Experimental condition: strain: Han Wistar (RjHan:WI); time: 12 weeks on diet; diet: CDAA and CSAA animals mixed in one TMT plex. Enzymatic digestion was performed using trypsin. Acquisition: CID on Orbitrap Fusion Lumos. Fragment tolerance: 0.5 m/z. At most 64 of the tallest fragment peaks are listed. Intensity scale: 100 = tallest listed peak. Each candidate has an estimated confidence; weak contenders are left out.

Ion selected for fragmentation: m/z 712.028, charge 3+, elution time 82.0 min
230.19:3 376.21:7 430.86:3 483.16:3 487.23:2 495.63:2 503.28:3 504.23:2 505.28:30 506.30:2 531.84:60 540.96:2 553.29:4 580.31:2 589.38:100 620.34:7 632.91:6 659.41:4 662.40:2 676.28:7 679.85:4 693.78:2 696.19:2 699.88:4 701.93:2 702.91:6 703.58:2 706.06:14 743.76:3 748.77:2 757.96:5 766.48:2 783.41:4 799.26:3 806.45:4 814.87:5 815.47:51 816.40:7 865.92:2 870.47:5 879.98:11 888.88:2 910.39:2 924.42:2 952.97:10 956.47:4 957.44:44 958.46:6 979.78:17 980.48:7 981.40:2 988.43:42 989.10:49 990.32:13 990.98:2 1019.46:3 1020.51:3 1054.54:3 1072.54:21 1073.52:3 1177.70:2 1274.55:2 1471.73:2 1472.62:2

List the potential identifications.
1) [TMT6plex]-GSEK[TMT6plex]SDDSSYDEK[TMT6plex]	99%

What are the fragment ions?
376.21 (y1+) | 505.28 (y2+) | 620.34 (y3+) | 783.41 (y4+) | 870.47 (y5+) | 957.44 (y6+) | 1072.54 (y7+) | 1274.55 (y9+) | 503.28 (b3+) | 430.86 (b4++) | 531.84 (b6++) | 589.38 (b7++) | 632.91 (b8++) | 676.28 (b9++) | 757.96 (b10++) | 815.47 (b11++) | 879.98 (b12++) | 487.23 (y2-H2O+) | 1054.54 (y7-H2O+) | 806.45 (b11-H2O++) | 706.06 (precursor-H2O+++) | 506.30 (y2+ M+1) | 958.46 (y6+ M+1) | 1073.52 (y7+ M+1)

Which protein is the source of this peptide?
Serine--tRNA ligase, cytoplasmic (Sars1, Q6P799), residues 254 to 266.

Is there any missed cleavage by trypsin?
Missed cleavage count: 1; located after K4.

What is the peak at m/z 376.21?
The m/z 376.21 peak is y1+, meaning the last residue (K), charge 1+.